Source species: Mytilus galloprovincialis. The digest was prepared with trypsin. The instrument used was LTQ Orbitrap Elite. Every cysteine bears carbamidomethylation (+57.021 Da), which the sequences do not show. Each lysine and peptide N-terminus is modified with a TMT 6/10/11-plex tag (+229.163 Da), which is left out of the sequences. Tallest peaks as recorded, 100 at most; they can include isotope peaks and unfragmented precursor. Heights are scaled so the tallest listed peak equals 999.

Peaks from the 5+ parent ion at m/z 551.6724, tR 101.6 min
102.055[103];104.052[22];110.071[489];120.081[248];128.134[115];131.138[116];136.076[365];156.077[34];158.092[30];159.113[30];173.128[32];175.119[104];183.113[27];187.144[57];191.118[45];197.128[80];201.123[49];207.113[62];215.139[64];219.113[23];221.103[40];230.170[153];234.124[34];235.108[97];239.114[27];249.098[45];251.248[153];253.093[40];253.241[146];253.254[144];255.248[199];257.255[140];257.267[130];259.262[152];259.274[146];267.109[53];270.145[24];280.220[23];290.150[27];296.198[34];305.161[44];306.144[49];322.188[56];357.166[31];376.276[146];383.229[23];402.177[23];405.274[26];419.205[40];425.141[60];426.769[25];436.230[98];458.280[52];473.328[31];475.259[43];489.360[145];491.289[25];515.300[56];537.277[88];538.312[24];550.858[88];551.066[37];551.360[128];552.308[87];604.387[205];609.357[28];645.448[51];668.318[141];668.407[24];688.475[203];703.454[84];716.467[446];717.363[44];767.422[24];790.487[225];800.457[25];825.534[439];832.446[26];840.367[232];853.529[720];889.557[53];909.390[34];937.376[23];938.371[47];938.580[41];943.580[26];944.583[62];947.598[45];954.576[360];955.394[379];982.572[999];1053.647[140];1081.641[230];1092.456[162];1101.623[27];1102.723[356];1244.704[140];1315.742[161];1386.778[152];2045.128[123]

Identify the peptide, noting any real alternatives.
KEHEVYAAFEHN[+0.9840]GDMTNFR
Assignment confidence: 99%

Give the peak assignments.
175.119 y1; 322.188 y2; 436.230 y3; 537.277 y4; 668.318 y5; 840.367 y7; 955.394 y8; 1092.456 y9; 716.467 b2; 853.529 b3; 982.572 b4; 1081.641 b5; 1244.704 b6; 1315.742 b7; 1386.778 b8; 767.422 b9(2+); 158.092 y1-NH3; 305.161 y2-NH3; 419.205 y3-NH3; 937.376 y8-H2O; 938.371 y8-NH3; 688.475 a2; 825.534 a3; 954.576 a4; 1053.647 a5; 191.118 int(AF-CO); 207.113 int(YA-CO); 219.113 int(AF); 235.108 int(YA); 239.114 int(EH-CO); 249.098 int(EH-H2O); 253.093 int(HN[+0.9840]); 267.109 int(EH); 290.150 int(AAF); 306.144 int(YAA); 425.141 int(HN[+0.9840]GD); 102.055 imm. E; 104.052 imm. M; 110.071 imm. H; 120.081 imm. F; 136.076 imm. Y; 230.170 whole tag; 128.134 reporter; 131.138 reporter

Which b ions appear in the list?
b2, b3, b4, b5, b6, b7, b8 and b9.

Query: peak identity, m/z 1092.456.
The identity of the m/z 1092.456 peak is y9: the last 9 residues (HNGDMTNFR), charge 1+.

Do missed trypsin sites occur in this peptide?
After K1; 1 in total.